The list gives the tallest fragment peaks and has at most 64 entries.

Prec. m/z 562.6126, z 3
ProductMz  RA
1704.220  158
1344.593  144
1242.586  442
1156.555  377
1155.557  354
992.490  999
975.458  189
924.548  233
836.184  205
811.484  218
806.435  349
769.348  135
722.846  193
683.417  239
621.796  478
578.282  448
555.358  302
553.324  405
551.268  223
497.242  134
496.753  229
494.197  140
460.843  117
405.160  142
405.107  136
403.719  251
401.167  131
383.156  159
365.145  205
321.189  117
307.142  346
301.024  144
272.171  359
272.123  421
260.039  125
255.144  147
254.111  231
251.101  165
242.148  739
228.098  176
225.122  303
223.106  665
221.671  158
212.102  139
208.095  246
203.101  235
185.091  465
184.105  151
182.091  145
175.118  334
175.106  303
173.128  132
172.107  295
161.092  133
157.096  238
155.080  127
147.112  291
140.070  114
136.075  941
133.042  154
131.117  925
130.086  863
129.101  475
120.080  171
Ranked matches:
1. IQTTSYGEVRPFC[Carbamidomethyl]K, confident, 99%
Modifications: carbamidomethylation on C13; Error: -4.9 ppm; Share of listed intensity explained: 58%; Bond coverage: 8 of 13; Protein match: Peptidoglycan-associated lipoprotein (pal, A0A0K2GHI1); Position in protein: 202-215; Measured neutral mass: 1684.816 Da
Peak labels: 120.08: immonium F, 129.10: y1-H2O, 130.09: y1-NH3, 133.04: immonium C(cam), 136.08: immonium Y, 147.11: y1, 175.11: int TT-CO, 185.09: int TT-H2O, 203.10: int TT, 223.11: int SY-CO, 225.12: b2-NH3, 242.15: b2, 251.10: int SY, 307.14: y2, 403.72: y6^2+, 405.16: int PFC[Carbamidomethyl], 496.75: y8^2+, 551.27: y4, 578.28: y9^2+, 621.80: y10^2+, 722.85: y12^2+, 806.44: y6, 975.46: y8-NH3, 992.49: y8, 1155.56: y9, 1156.56: y9 M+1, 1242.59: y10

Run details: The sample derives from Nitrospira moscoviensis. Deep discovery proteomics of the nitrite-oxidizing bacterium Nitrospira moscoviensis grown on nitrite in a membrane bioreactor, to confirm expression of a genome-scale metabolic model. A soluble/whole-cell protein digest was split into 8 high pH reversed-phase fractions, and a membrane protein fraction was digested with five protease schemes; each was injected in duplicate. Conditions of this sample: run type: fraction series; strain: M-1; genome: NZ_CP011801.1; material: cells; medium: NOB mineral salts medium with nitrite; setting: membrane bioreactor, steady state; extract: soluble protein fraction, high pH reversed-phase fractionated; fraction: high pH fraction 4. Peptides were produced with trypsin as the protease. MS/MS acquired on Q Exactive.